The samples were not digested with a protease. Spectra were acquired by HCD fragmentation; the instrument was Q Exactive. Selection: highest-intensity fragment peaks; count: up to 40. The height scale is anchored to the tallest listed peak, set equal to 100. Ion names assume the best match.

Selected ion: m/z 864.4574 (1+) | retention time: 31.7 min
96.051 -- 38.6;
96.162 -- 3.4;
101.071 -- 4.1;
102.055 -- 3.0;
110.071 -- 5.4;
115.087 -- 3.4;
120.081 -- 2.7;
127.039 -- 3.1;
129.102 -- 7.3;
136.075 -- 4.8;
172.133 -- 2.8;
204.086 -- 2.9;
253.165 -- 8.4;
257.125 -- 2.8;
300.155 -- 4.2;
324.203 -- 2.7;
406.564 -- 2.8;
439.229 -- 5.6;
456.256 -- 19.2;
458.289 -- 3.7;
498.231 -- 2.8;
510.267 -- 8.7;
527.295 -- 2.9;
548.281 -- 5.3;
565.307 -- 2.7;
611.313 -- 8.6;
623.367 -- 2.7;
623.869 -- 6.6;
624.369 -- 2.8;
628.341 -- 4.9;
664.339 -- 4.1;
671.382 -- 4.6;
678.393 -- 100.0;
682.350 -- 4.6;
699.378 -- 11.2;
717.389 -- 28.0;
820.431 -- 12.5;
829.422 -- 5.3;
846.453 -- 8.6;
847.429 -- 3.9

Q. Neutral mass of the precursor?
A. 863.450 Da, where the mass equals 1 times (m/z − 1.00728).

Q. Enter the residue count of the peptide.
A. 8 amino acid residues.

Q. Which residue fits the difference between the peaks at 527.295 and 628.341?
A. Peak-to-peak difference 101.046; matches threonine (T), residue mass 101.048.

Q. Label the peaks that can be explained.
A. {"y5": 565.307, "y6": 678.393, "b3": 300.155, "b4": 456.256, "b5": 527.295, "b6": 628.341, "b7": 699.378, "y5-NH3": 548.281, "b4-NH3": 439.229, "b5-NH3": 510.267, "b6-NH3": 611.313, "b7-NH3": 682.350, "a7": 671.382, "precursor-H2O": 846.453, "precursor-NH3": 847.429, "immonium E": 102.055, "immonium F": 120.081}

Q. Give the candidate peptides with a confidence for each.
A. GEIRATAF, probability 0.99

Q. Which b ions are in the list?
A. b3, b4, b5, b6 and b7.